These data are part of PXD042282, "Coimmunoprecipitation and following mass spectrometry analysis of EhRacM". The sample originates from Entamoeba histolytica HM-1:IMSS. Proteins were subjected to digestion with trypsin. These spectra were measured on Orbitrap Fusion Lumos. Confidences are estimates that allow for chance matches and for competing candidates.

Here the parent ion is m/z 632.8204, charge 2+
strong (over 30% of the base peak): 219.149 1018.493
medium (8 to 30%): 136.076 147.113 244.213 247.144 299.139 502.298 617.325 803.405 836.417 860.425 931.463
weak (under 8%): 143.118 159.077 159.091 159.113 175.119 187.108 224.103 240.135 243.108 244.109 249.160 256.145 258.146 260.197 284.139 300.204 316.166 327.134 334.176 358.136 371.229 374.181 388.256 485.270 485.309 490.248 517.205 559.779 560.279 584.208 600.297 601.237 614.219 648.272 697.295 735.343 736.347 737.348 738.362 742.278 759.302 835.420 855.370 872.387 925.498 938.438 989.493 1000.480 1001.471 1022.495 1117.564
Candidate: FVSAGWDNQIK (prob. 0.99)
Share of listed intensity explained: 67%; From protein: Guanine nucleotide-binding protein subunit beta 2-like 1, putative (EHI_171280, C4M6P6); Position in protein: 171-181; Organism: Entamoeba histolytica; Observed mass: 1263.626 Da
Fragment annotation: y1 (147.113), int. SA (159.077), imm. W (159.091), int. VS-CO (159.113), int. VS (187.108), a2 (219.149), int. VSA-H2O (240.135), int. NQ (243.108), int. GW (244.109), b2 (247.144), int. VSA (258.146), y2 (260.197), b3-H2O (316.166), b3 (334.176), int. DNQ (358.136), y3-NH3 (371.229), y3 (388.256), y4-NH3 (485.270), y4 (502.298), y5-NH3 (600.297), y5 (617.325), y6 (803.405), y7 (860.425), y8 (931.463), y9-H2O (1000.480), y9-NH3 (1001.471), y9 (1018.493), y10 (1117.564)